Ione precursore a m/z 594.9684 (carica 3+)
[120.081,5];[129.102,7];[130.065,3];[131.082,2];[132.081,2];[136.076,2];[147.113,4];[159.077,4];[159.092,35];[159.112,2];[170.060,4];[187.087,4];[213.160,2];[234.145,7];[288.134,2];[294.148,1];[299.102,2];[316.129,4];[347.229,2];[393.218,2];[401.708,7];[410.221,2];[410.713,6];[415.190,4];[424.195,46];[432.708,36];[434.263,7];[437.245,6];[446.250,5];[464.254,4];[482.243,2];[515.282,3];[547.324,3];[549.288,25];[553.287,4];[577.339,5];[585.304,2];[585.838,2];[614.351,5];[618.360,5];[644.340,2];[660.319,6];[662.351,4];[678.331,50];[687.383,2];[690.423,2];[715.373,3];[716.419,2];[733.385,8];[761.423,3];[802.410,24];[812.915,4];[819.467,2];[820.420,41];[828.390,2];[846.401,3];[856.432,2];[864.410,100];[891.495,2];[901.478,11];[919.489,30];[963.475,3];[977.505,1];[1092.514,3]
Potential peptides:
#1 ASFKLADSVWEDSLSK | 99%
Mods: none; Formula: C80H123N19O27; Theoretical neutral mass: 1781.8836 Da; Mass error: -0.1 ppm; Share of listed intensity explained: 86%; Precursor neutral mass: 1781.883 Da; Residues whose order the peaks leave open: F3-L5
Peak labels: 120.081 (imm F) | 129.102 (y1-H2O) | 131.082 (a2) | 147.113 (y1) | 159.077 (b2) | 159.092 (imm W) | 234.145 (y2) | 288.134 (b3-H2O) | 316.129 (internal WE) | 347.229 (y3) | 401.708 (b8-H2O++) | 410.713 (b8++) | 424.195 (y7-NH3++) | 432.708 (y7++) | 434.263 (y4) | 482.243 (y8++) | 547.324 (b5) | 549.288 (y5) | 553.287 (b10++) | 618.360 (b6) | 660.319 (y6-H2O) | 678.331 (y6) | 715.373 (b7-H2O) | 733.385 (b7) | 802.410 (b8-H2O) | 812.915 (y14++) | 820.420 (b8) | 846.401 (y7-H2O) | 856.432 (y15++) | 864.410 (y7) | 891.495 (a9) | 901.478 (b9-H2O) | 919.489 (b9) | 963.475 (y8)

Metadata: Sample details: run type: standard. Precursor fragmentation: HCD. Source: synthetic peptides.